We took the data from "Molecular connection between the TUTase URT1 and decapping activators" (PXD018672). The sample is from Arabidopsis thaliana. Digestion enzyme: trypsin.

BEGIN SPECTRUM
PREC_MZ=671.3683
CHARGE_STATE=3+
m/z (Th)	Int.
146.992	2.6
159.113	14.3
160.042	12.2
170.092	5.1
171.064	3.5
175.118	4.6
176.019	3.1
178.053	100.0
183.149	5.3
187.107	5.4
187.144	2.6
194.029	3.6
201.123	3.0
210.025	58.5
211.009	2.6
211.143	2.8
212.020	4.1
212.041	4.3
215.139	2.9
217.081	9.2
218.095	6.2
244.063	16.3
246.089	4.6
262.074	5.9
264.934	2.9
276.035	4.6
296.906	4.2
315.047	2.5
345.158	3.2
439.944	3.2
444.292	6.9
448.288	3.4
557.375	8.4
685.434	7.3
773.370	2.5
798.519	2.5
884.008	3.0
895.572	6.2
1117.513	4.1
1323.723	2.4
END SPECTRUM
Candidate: NMVSEKEIDAPLQIGIVR (probable)
Modified residues: none
Monoisotopic mass: 2011.0772 Da
Error: +2.9 ppm
Backbone bonds with an ion: 8 of 17
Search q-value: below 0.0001
Annotated peaks: 175.118: y1 | 218.095: a2 | 246.089: b2 | 345.158: b3 | 444.292: y4 | 448.288: y8^2+ | 557.375: y5 | 685.434: y6 | 798.519: y7 | 884.008: y16^2+ | 895.572: y8 | 1117.513: b10